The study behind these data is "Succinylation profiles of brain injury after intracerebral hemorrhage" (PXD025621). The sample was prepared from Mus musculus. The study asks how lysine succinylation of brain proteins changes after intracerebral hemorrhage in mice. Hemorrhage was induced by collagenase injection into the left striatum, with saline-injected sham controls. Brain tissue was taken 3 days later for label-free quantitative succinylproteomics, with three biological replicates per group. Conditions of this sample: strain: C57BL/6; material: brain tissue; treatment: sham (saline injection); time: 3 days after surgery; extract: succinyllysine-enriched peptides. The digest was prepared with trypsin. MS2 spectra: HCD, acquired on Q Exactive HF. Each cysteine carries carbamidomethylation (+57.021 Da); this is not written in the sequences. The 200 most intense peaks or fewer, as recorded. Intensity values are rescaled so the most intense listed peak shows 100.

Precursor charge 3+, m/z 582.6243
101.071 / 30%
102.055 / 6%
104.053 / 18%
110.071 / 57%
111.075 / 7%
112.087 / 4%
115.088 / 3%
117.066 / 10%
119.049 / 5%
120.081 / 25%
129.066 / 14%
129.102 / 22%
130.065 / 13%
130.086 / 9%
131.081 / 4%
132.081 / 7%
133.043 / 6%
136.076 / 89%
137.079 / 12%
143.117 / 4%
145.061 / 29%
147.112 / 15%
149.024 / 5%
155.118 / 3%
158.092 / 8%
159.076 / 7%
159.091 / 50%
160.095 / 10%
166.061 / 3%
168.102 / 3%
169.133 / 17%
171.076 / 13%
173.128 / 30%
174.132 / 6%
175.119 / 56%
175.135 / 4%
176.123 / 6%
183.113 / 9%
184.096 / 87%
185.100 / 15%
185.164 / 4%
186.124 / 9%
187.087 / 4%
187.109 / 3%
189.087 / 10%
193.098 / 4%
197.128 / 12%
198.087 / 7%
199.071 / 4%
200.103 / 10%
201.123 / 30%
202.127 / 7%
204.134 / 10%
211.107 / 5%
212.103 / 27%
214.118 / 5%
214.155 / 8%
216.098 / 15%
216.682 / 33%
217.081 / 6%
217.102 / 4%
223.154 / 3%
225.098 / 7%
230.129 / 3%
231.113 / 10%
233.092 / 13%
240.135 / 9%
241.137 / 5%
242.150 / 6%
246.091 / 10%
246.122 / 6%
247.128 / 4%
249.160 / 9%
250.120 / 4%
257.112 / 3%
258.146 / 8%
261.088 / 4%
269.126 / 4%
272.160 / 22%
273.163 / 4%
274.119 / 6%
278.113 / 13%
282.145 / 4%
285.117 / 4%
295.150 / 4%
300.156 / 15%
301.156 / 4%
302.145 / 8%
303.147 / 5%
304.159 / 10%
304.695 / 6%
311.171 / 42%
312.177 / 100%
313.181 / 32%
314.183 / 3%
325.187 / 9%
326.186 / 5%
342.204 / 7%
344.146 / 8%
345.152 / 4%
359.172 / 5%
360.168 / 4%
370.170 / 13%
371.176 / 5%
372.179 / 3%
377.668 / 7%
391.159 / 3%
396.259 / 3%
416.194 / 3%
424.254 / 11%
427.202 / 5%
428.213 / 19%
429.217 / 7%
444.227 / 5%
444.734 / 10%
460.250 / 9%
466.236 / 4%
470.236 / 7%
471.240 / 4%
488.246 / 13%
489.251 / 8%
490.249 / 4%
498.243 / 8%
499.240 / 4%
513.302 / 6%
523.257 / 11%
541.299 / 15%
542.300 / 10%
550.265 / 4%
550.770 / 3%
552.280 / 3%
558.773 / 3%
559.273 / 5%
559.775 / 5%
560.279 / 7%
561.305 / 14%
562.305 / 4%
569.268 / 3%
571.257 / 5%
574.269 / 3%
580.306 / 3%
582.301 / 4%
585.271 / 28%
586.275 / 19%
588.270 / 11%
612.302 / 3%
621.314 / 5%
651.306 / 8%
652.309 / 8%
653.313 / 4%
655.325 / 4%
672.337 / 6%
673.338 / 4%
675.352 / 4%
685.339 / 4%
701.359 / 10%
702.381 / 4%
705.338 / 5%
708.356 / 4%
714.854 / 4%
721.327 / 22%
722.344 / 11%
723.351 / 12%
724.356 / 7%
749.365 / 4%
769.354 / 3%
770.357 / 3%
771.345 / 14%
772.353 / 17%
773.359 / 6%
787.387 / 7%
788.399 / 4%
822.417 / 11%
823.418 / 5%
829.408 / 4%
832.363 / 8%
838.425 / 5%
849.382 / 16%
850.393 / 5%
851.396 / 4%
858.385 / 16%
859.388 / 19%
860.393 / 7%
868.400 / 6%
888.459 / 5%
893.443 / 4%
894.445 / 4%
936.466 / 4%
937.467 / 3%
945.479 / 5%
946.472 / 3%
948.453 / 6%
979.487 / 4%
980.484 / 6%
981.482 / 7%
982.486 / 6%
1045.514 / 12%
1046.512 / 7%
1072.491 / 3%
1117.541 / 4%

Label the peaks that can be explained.
175.119 = y1+ +R; 460.250 = y3+ +GK[+100.0160]; 721.327 = y5+ +CT; 849.382 = y6+ +Q; 948.453 = y7+ +V; 1045.514 = y8+ +P; 523.257 = y8++; 278.113 = b2+ +YN; 588.270 = b5+ +PNV; 701.359 = b6+ +L; 158.092 = y1-NH3+; 832.363 = y6-NH3+; 416.194 = y6-H2O++; 261.088 = b2-NH3+; 250.120 = a2+; 560.279 = a5+; 101.071 = immonium Q; 112.087 = immonium R-NH3; 133.043 = immonium C(cam); 136.076 = immonium Y; 137.079 = immonium Y isotope; 176.123 = y1+ isotope; 850.393 = y6+ isotope; 851.396 = y6+ 2nd isotope; 1046.512 = y8+ isotope

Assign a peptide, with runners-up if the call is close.
YNPNVLPVQCTGK[+100.0160]R (confidence 99%)

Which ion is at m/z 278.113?
m/z 278.113 is labelled b2+, which refers to the first 2 residues (YN), charge 1+.

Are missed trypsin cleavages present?
Missed cleavages: none.